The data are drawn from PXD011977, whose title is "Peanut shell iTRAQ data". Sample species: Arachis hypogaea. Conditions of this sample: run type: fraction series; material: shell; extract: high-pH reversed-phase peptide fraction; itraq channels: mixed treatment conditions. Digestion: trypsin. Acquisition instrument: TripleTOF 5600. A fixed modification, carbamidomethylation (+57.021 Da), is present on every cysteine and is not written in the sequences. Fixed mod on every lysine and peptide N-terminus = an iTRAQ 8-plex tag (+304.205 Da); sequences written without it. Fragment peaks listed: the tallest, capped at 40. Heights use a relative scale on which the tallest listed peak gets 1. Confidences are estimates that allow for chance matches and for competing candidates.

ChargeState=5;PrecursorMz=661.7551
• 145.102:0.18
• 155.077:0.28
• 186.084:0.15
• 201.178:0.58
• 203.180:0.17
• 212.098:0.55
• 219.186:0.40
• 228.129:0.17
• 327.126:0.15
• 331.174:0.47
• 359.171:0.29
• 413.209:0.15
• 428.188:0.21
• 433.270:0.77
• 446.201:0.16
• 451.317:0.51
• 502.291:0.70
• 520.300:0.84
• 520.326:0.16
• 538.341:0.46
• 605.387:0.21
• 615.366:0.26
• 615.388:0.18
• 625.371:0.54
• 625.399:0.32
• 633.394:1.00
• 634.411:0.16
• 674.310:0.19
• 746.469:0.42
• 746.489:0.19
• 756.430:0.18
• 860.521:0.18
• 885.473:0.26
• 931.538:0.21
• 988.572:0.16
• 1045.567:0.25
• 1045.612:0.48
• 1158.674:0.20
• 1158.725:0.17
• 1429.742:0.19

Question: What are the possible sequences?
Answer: QSLINAGGIIEQSFLPGGFSVEMSSK
Conf.: 0.99
Could also be: none

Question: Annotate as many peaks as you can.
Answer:
b3 633.39
b2 520.30
b1 433.27
b2-H2O 502.29
y3 625.37
y1 451.32
b8 1045.61
y2 538.34
b4 746.47
int PGGF 359.17
b3-H2O 615.37
y5 885.47
a3 605.39
b6 931.54
b9 1158.67
y11 1429.74
y4 756.43
b5 860.52
b7 988.57
int PGGFS 446.20

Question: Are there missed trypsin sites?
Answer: No.